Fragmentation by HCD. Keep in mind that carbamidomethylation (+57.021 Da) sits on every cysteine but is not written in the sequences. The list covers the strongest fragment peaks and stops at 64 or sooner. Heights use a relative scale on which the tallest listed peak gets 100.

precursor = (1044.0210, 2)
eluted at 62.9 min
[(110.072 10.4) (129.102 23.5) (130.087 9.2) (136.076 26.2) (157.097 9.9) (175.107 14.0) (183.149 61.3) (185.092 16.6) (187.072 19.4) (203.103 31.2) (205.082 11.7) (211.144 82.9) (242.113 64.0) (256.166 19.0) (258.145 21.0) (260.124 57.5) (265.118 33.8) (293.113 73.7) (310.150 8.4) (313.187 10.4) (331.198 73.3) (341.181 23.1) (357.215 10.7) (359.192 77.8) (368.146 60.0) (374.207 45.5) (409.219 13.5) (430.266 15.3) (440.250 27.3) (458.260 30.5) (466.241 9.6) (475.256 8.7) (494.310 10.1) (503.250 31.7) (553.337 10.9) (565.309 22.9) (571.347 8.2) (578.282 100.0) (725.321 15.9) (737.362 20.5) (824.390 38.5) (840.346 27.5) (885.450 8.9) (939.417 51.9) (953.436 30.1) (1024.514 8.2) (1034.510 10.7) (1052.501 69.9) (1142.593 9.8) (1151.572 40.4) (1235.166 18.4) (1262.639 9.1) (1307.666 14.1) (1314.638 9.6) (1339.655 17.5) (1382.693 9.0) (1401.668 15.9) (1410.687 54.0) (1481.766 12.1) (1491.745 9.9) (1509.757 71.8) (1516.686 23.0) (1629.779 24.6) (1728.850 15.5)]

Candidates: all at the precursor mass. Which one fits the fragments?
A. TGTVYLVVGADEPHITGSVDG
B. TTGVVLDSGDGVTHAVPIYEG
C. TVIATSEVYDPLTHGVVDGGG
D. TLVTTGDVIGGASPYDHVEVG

The answer is B, TTGVVLDSGDGVTHAVPIYEG. Counting the matched b and y ions gives 3 for A, 18 for B, 1 for C and 1 for D.

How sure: 99%
Labelled peaks:
110.072 → immonium H
129.102 → int GV-CO
136.076 → immonium Y
157.097 → int GV
175.107 → a2
183.149 → int PI-CO
185.092 → b2-H2O
187.072 → y2-H2O
203.103 → b2
205.082 → y2
211.144 → int PI
242.113 → b3-H2O
256.166 → int GVV
258.145 → int TGV
260.124 → b3
265.118 → int YE-CO
293.113 → int YE
310.150 → int THA
331.198 → a4
341.181 → b4-H2O
357.215 → int TGVV
359.192 → b4
368.146 → y3
374.207 → int PIY
409.219 → int VTHA
430.266 → a5
440.250 → b5-H2O
458.260 → b5
503.250 → int PIYE
553.337 → b6-H2O
571.347 → b6
578.282 → y5
885.450 → y8
1142.593 → y11
1314.638 → y13
1339.655 → b14
1382.693 → a15
1401.668 → y14
1410.687 → b15
1481.766 → a16
1491.745 → b16-H2O
1509.757 → b16
1516.686 → y15
1629.779 → y16
1728.850 → y17